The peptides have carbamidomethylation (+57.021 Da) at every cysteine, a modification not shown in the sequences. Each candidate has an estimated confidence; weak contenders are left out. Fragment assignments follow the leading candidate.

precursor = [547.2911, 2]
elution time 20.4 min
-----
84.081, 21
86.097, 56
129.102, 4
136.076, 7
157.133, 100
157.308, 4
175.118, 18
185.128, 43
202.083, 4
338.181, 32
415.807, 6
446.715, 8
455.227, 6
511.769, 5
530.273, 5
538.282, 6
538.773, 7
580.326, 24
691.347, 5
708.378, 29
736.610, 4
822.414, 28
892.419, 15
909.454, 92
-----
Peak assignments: y1 +R = 175.12; y2 +Y = 338.18; y3 +K[+114.0429] = 580.33; y4 +Q = 708.38; y5 +N = 822.41; y6 +S = 909.45; y6 2+ = 455.23; y7 2+ +L = 511.77; b2 +AL = 185.13; y4-NH3 = 691.35; y6-NH3 = 892.42; y6-NH3 2+ = 446.72; a2 = 157.13; precursor-H2O 2+ = 538.28; precursor-NH3 2+ = 538.77; internal SN = 202.08; immonium L/I = 86.10; immonium Y = 136.08
ID: ALSNQK[+114.0429]YR
Match confidence: 0.99
Chemical formula: C46H76N16O15
Theoretical neutral mass: 1092.5676 Da
Cleavages seen: 7 of 7
Neutral mass: 1092.568 Da
Residues whose order the peaks leave open: none

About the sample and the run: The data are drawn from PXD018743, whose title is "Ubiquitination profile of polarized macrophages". The sample is from Mus musculus. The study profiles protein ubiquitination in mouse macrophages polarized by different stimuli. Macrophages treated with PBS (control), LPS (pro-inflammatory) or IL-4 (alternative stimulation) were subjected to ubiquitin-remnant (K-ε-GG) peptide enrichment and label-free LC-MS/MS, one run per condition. The sample: material: macrophages; treatment: interleukin-4; extract: K-ε-GG ubiquitin remnant peptide enrichment. For digestion, trypsin was used. Spectra from Q Exactive, fragmentation method HCD.